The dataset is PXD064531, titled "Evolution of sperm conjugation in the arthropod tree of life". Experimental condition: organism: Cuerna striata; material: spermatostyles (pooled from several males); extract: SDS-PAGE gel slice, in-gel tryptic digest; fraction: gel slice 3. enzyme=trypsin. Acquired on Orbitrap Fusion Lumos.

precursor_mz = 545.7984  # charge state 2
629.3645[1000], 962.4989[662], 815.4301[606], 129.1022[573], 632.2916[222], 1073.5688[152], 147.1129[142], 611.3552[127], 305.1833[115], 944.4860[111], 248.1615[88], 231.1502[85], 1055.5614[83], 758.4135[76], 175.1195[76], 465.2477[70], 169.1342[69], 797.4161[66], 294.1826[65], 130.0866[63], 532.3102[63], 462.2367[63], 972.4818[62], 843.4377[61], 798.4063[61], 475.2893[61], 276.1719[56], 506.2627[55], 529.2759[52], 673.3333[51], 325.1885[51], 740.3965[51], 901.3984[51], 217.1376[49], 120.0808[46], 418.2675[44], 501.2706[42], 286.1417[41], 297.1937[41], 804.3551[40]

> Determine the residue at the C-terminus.
K, that is, lysine.

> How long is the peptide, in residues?
11 residues.

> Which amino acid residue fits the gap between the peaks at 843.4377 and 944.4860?
Observed 101.0483, residue mass 101.0477, matched to threonine (T).

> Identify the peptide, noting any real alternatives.
1. KFGEPGGLGTK	99%

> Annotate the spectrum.
- 147.1129: y1
- 248.1615: y2
- 305.1833: y3
- 418.2675: y4
- 475.2893: y5
- 532.3102: y6
- 629.3645: y7
- 758.4135: y8
- 815.4301: y9
- 962.4989: y10
- 276.1719: b2
- 462.2367: b4
- 673.3333: b7
- 843.4377: b9
- 944.4860: b10
- 129.1022: y1-H2O
- 130.0866: y1-NH3
- 611.3552: y7-H2O
- 740.3965: y8-H2O
- 797.4161: y9-H2O
- 798.4063: y9-NH3
- 325.1885: internal PGGL
- 120.0808: Imm-F

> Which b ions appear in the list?
b2, b4, b7, b9 and b10.

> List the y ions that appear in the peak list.
y1, y2, y3, y4, y5, y6, y7, y8, y9 and y10.

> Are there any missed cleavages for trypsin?
Uncut after K1; total 1.